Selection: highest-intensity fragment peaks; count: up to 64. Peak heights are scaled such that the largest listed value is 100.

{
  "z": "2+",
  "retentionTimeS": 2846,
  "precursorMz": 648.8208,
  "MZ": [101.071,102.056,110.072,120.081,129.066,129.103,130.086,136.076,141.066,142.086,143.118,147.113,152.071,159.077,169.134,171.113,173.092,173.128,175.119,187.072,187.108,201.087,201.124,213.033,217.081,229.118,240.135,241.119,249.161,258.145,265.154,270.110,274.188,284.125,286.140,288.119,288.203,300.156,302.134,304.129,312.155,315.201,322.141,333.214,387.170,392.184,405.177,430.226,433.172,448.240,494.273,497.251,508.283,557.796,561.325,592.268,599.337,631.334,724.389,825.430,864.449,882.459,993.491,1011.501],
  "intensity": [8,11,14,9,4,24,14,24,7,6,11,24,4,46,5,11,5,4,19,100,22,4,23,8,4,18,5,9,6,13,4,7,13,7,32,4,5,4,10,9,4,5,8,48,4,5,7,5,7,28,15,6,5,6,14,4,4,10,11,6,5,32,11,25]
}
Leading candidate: DAVEGTYIDK[Carboxymethyl]K
Match confidence: 75%
Measured neutral mass: 1295.627 Da
Assigned peaks: 147.113 = y1, 333.214 = y2, 448.240 = y3, 561.325 = y4, 724.389 = y5, 825.430 = y6, 882.459 = y7, 1011.501 = y8, 187.072 = b2, 286.140 = b3, 129.103 = y1-H2O, 130.086 = y1-NH3, 315.201 = y2-H2O, 430.226 = y3-H2O, 864.449 = y7-H2O, 993.491 = y8-H2O, 497.251 = y8-H2O^2, 159.077 = a2, 258.145 = a3, 143.118 = int(AV-CO), 171.113 = int(AV), 201.124 = int(VE-CO), 229.118 = int(VE), 270.110 = int(EGT-H2O), 288.119 = int(EGT), 300.156 = int(AVE), 302.134 = int(DK[Carboxymethyl]), 304.129 = int(GTY-H2O), 322.141 = int(GTY), 392.184 = int(YID), 102.056 = imm. E, 136.076 = imm. Y

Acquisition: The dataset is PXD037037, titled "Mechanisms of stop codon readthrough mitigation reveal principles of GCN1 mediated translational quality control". Species in the dataset: Caenorhabditis elegans and Homo sapiens. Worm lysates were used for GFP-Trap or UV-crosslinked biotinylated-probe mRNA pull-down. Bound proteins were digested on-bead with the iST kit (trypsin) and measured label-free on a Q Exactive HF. Peptides were produced with trypsin as the protease. Measured on Q Exactive HF (HCD).